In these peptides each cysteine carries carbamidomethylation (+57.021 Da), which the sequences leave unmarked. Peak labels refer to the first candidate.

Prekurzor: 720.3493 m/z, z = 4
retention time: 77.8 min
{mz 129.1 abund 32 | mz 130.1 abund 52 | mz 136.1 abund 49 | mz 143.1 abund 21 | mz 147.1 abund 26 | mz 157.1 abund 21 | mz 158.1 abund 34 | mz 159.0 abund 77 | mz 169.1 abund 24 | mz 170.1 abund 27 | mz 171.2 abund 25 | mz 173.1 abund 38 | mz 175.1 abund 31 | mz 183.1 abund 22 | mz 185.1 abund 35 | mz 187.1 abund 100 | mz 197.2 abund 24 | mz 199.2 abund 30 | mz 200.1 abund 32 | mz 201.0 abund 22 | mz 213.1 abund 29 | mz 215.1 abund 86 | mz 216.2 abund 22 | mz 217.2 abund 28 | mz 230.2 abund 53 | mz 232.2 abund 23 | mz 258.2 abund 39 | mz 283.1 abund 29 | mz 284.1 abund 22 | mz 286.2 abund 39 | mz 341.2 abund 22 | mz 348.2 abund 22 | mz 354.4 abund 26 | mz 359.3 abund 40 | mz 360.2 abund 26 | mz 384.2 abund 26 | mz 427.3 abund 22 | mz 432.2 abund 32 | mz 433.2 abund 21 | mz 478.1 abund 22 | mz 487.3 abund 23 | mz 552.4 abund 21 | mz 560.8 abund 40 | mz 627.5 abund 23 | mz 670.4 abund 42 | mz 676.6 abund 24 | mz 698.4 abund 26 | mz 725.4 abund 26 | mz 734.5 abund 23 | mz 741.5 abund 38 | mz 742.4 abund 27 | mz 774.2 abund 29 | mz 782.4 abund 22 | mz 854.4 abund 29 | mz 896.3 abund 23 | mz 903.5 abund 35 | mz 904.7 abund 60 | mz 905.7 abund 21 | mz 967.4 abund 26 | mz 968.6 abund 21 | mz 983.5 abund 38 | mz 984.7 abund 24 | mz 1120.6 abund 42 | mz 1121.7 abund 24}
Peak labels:
ion	m/z
W immonium	159.0
y16(2+)	904.7
a2	230.2
y6	670.4
y10	1120.6
b3	359.3
y10(2+)	560.8
b2	258.2
y9	983.5
y7	741.5
y4	432.2
y1	175.1
y8	854.4
y13(2+) or b7-NH3	725.4
y10 M+1	1121.7
y9 M+1	984.7
y14(2+)	782.4
b3-H2O	341.2
y5-NH3	552.4
y1-H2O	157.1
Shortlist:
- WATPANTAEEPFNTDIHELATHGLSR - 99%
Calculated monoisotopic mass: 2877.3682 Da
Error: -0.0 ppm
Matched intensity: 35%
Bonds covered: 11 of 25
Measured neutral mass: 2877.368 Da

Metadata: Species: Mycolicibacterium smegmatis. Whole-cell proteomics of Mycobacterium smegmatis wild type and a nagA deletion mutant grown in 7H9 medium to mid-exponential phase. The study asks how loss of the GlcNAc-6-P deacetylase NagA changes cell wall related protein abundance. Digested with trypsin. Data were collected on Orbitrap Fusion. Expect fragment mass errors of up to 0.5 m/z.